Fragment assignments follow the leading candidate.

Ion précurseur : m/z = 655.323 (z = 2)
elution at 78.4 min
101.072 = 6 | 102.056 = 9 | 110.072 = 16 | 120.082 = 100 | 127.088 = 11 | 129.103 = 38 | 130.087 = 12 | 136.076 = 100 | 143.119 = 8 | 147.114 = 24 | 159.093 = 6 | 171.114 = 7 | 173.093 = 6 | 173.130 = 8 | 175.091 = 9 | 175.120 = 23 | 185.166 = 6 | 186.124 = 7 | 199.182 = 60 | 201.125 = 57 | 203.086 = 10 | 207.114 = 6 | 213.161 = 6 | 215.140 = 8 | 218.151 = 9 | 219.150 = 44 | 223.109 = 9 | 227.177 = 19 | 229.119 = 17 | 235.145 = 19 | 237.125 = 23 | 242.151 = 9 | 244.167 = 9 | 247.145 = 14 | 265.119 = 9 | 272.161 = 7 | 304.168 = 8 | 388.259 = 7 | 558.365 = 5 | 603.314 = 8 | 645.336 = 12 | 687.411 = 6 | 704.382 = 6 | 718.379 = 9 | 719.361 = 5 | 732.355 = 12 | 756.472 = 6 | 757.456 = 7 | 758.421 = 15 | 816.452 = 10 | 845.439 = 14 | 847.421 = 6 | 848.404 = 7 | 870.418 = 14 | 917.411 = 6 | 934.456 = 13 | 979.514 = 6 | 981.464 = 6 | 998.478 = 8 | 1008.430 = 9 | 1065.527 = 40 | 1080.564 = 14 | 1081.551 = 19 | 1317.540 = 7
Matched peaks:
* 102.06 = Imm-E
* 120.08 = Imm-F
* 129.10 = y_1-H2O
* 130.09 = y_1-NH3
* 147.11 = y_1
* 201.13 = a_2
* 229.12 = b_2
* 718.38 = y_6
* 847.42 = y_7
* 934.46 = y_8
Leading candidate: DIFSETNENLK (0.99)
Molecular formula: C56H88N14O22; Calculated mass: 1308.6198 Da; Share of listed intensity explained: 28%; Bond coverage: 5 of 10; Species: Candida albicans; Neutral mass: 1308.631 Da; Order not fixed by the main ion series: D1-I2, T6-L10
Likely interfering peptide: LITYEEGLAVAK, charge 2, m/z 653.87; its peaks: y_2 218.15, b_2 227.18, y_4 388.26, y_6 558.37, y_7 687.41, y_8 816.45, y_9 979.51, y_10 1080.56

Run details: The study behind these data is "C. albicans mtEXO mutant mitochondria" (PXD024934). Species: Candida albicans. Sample details: material: isolated mitochondria; extract: FASP trypsin digest. For digestion, trypsin was used. Instrument and fragmentation method: LTQ Orbitrap Elite, HCD.